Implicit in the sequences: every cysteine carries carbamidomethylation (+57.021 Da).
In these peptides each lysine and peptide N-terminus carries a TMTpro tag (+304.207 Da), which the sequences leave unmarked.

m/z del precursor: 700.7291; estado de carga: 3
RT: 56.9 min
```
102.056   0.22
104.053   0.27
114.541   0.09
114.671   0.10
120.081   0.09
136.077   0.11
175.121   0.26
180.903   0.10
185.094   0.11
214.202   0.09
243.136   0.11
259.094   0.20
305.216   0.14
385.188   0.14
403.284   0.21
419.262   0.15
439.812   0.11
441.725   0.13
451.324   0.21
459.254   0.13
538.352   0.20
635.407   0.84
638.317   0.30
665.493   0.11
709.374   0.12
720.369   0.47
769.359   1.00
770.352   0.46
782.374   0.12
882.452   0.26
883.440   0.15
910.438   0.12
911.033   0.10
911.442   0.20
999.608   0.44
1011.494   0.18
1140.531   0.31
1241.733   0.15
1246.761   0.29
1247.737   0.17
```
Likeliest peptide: DSMMIEELLVPSK, probability 99%
Mods: only the fixed ones; Molecular formula: C80[13C]14H160N16[15N]4O28S2; Theoretical neutral mass: 2099.1503 Da; Precursor error: +7.2 ppm; Explained intensity: 44%; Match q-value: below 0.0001; Protein match: Ankyrin-3 (Ank3, G5E8K5); Position in protein: 934-946; Organism: Mus musculus; Measured neutral mass: 2099.165 Da; Stretches of unproven order: D1-M3, L8-V10
Explained peaks: 102.06: imm E, 104.05: imm M, 305.22: intact tag, 451.32: y1, 538.35: y2, 635.41: y3, 638.32: b3, 769.36: b4, 882.45: b5, 1011.49: b6, 1140.53: b7

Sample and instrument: Origin (species): Mus musculus. Sample details: material: medial prefrontal cortex. The sample was digested using trypsin. The spectra were recorded on Orbitrap Fusion Lumos.